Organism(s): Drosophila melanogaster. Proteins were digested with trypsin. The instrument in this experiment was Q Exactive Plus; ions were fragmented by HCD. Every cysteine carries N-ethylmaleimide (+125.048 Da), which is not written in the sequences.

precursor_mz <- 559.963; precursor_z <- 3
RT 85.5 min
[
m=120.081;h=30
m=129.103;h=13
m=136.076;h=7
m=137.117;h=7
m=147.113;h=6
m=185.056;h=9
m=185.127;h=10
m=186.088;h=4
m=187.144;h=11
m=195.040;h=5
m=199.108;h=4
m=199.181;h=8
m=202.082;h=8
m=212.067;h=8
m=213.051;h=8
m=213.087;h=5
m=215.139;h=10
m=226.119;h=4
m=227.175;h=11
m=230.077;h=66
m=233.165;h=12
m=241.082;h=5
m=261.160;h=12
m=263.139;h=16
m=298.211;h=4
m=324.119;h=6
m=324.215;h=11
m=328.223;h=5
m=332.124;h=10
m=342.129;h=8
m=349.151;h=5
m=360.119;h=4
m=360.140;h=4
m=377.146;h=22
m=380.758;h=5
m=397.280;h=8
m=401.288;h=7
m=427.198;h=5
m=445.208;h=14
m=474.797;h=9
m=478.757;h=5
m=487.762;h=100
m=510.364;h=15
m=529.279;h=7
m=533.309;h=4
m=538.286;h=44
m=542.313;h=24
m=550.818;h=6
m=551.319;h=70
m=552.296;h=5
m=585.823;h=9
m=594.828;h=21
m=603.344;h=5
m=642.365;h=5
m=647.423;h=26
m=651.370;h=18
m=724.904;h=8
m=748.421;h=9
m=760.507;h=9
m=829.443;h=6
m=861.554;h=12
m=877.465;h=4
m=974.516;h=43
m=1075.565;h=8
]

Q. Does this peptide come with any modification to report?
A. No, none.

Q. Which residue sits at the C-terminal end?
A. K, lysine.

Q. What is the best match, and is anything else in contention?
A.
1) DNFLLTPEGEKLSSK (99%)

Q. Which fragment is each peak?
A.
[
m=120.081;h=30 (Imm-F)
m=129.103;h=13 (y1-H2O)
m=136.076;h=7 (?)
m=137.117;h=7 (?)
m=147.113;h=6 (y1)
m=185.056;h=9 (?)
m=185.127;h=10 (?)
m=186.088;h=4 (?)
m=187.144;h=11 (int LT-CO)
m=195.040;h=5 (?)
m=199.108;h=4 (int TP)
m=199.181;h=8 (int LL-CO)
m=202.082;h=8 (a2)
m=212.067;h=8 (b2-H2O)
m=213.051;h=8 (b2-NH3)
m=213.087;h=5 (?)
m=215.139;h=10 (int LT)
m=226.119;h=4 (?)
m=227.175;h=11 (int LL)
m=230.077;h=66 (b2)
m=233.165;h=12 (int FL-CO)
m=241.082;h=5 (?)
m=261.160;h=12 (int FL)
m=263.139;h=16 (?)
m=298.211;h=4 (?)
m=324.119;h=6 (?)
m=324.215;h=11 (?)
m=328.223;h=5 (int LLT)
m=332.124;h=10 (?)
m=342.129;h=8 (?)
m=349.151;h=5 (a3)
m=360.119;h=4 (b3-NH3)
m=360.140;h=4 (?)
m=377.146;h=22 (b3)
m=380.758;h=5 (?)
m=397.280;h=8 (?)
m=401.288;h=7 (?)
m=427.198;h=5 (?)
m=445.208;h=14 (?)
m=474.797;h=9 (?)
m=478.757;h=5 (y9-H2O 2+)
m=487.762;h=100 (y9 2+)
m=510.364;h=15 (?)
m=529.279;h=7 (y10-H2O 2+)
m=533.309;h=4 (?)
m=538.286;h=44 (y10 2+)
m=542.313;h=24 (?)
m=550.818;h=6 (?)
m=551.319;h=70 (?)
m=552.296;h=5 (?)
m=585.823;h=9 (y11-H2O 2+)
m=594.828;h=21 (y11 2+)
m=603.344;h=5 (?)
m=642.365;h=5 (y12-H2O 2+)
m=647.423;h=26 (?)
m=651.370;h=18 (y12 2+)
m=724.904;h=8 (y13 2+)
m=748.421;h=9 (y7)
m=760.507;h=9 (?)
m=829.443;h=6 (?)
m=861.554;h=12 (?)
m=877.465;h=4 (y8)
m=974.516;h=43 (y9)
m=1075.565;h=8 (y10)
]

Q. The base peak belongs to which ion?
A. For m/z 487.762, the assignment is y9 2+: the last 9 residues (PEGEKLSSK), charge 2+.

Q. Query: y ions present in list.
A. y1, y7, y8, y9, y10, y11, y12 and y13.